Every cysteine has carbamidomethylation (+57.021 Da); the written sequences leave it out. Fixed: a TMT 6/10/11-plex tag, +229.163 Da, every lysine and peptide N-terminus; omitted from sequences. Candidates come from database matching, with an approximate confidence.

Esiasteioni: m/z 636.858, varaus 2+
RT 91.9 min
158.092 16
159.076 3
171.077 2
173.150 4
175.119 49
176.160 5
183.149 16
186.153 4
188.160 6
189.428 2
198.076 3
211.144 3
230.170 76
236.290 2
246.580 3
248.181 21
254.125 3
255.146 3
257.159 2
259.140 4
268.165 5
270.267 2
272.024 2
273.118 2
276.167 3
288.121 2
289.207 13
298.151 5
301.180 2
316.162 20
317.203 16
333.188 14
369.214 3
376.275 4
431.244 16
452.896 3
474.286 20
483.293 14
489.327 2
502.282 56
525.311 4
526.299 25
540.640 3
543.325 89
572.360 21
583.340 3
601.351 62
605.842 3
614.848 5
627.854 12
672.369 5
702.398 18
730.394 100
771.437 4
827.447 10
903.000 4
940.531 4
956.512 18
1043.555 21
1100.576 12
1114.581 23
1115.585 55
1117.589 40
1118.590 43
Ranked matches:
1. SGGAVEPLGTR, probability 99%
PTMs: only the fixed ones
Elemental formula: C51[13C]4H94N15[15N]O18
Matched intensity: 67%
Backbone bonds with an ion: 9 of 10
Protein: Zinc finger protein ZPR1 (ZPR1, O75312)
Residues: 300-310
Organism: Homo sapiens
Neutral mass: 1271.701 Da
Residues the ladder does not order: none
Annotation:
158.09 y1-NH3
159.08 int(GT)
175.12 y1
183.15 int(PL-CO)
211.14 int(PL)
230.17 whole tag
259.14 y2-NH3
268.17 int(PLG)
276.17 y2
289.21 a1
316.16 y3-NH3
317.20 b1
333.19 y3
369.21 int(PLGT)
431.24 b3
474.29 a4
502.28 b4
525.31 y5-H2O
526.30 y5-NH3
543.33 y5
583.34 b5-H2O
601.35 b5
627.85 precursor-H2O²⁺
672.37 y6
702.40 a6
730.39 b6
771.44 y7
827.45 b7
940.53 b8
956.51 y10

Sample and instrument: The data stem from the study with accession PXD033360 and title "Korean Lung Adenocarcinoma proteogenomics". Source species: Homo sapiens. Sample conditions: material: lung tissue; clinical group: never-smoker lung adenocarcinoma without EGFR or ALK alteration; extract: tryptic peptides, high-pH reversed-phase fraction, global proteome; fraction: 3. Proteins were subjected to digestion with trypsin. Instrument used: Q Exactive. Fragmentation used: HCD.